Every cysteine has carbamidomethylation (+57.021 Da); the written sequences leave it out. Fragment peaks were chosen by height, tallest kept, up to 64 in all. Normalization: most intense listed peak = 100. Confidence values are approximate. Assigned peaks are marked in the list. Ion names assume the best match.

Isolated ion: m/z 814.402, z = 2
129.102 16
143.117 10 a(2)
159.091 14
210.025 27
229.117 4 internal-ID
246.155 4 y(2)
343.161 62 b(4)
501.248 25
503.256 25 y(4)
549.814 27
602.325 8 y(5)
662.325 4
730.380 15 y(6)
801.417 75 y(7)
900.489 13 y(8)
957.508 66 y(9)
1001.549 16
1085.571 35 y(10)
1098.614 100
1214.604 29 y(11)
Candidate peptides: {"GIDGAEQGVAQVQEAR": "99%"}
Modified residues: none
Calculated monoisotopic mass: 1626.7962 Da
Matched intensity: 60%
Bond coverage: 10 of 15
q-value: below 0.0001
Source protein: Aerotaxis receptor (PP_2257, Q88KN3)

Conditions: Taxonomy: Pseudomonas putida KT2440. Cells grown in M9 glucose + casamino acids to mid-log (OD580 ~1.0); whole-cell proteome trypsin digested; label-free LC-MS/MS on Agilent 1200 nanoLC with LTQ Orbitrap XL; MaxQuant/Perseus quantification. Sample conditions: strain: PaW85 (KT2440 isogenic); material: whole cells; genotype: truA deletion; medium: M9 glucose + casamino acids; time: mid-log phase. The protein sample was treated with trypsin for digestion. Spectra from LTQ Orbitrap XL.